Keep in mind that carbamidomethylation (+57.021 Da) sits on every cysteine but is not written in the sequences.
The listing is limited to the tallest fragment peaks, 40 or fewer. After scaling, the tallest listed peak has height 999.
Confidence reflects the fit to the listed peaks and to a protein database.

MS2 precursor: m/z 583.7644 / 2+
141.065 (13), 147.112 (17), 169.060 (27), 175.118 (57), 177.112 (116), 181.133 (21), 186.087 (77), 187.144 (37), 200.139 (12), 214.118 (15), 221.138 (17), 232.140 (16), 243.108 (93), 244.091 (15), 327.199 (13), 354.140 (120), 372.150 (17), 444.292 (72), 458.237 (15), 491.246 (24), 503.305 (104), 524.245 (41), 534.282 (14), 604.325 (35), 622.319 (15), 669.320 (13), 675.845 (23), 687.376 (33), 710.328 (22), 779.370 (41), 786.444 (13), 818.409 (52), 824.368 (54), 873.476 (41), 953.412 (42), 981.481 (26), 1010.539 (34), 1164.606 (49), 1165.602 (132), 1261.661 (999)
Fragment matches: 175.118 -> y1 | 824.368 -> y6 | 953.412 -> y7 | 524.245 -> y4 | 710.328 -> y5 | 232.140 -> y2 | 214.118 -> b2
Peptide call: VNENWYEGR
Est. probability: 90%
Chemical formula: C51H71N15O17
Calculated monoisotopic mass: 1165.5152 Da
Precursor error: -0.8 ppm
Backbone bonds with an ion: 6 of 8
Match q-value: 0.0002
Protein: Vinexin (SORBS3, O60504)
Protein positions: 487-495
Taxon: Homo sapiens

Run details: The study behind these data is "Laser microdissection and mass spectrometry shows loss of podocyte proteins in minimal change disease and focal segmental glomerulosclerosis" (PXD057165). Species of origin: Homo sapiens. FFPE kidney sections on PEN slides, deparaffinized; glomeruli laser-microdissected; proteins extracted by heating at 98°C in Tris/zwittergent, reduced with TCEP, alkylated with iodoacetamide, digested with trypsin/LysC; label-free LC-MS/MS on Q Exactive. The sample: material: kidney glomeruli (laser-microdissected, FFPE biopsy); clinical group: control (time zero kidney transplant). Proteins were proteolysed with trypsin. Instrument = Q Exactive.